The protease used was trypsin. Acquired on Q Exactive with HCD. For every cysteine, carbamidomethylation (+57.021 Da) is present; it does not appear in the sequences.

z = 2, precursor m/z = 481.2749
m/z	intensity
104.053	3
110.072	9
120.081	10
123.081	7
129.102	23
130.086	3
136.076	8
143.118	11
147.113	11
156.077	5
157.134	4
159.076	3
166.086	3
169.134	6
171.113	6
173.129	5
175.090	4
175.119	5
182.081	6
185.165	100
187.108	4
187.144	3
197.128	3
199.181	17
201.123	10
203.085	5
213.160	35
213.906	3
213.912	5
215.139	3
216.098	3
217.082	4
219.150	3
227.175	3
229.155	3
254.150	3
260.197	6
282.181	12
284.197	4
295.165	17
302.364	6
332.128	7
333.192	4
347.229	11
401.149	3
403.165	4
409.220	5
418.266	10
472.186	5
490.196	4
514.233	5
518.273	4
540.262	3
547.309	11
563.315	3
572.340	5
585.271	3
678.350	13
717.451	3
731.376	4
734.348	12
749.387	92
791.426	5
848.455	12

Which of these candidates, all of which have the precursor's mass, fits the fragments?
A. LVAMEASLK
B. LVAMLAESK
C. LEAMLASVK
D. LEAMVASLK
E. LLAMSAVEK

LVAMEASLK, choice A.

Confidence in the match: 99%
Fragment ions:
- 147.113: y1
- 260.197: y2
- 347.229: y3
- 418.266: y4
- 547.309: y5
- 678.350: y6
- 749.387: y7
- 848.455: y8
- 213.160: b2
- 284.197: b3
- 129.102: y1-H2O
- 130.086: y1-NH3
- 201.123: y4-NH3++
- 731.376: y7-H2O
- 185.165: a2
- 143.118: int VA-CO
- 159.076: int AS
- 171.113: int VA
- 175.090: int AM-CO
- 203.085: int AM
- 332.128: int AME
- 403.165: int AMEA
- 104.053: immonium M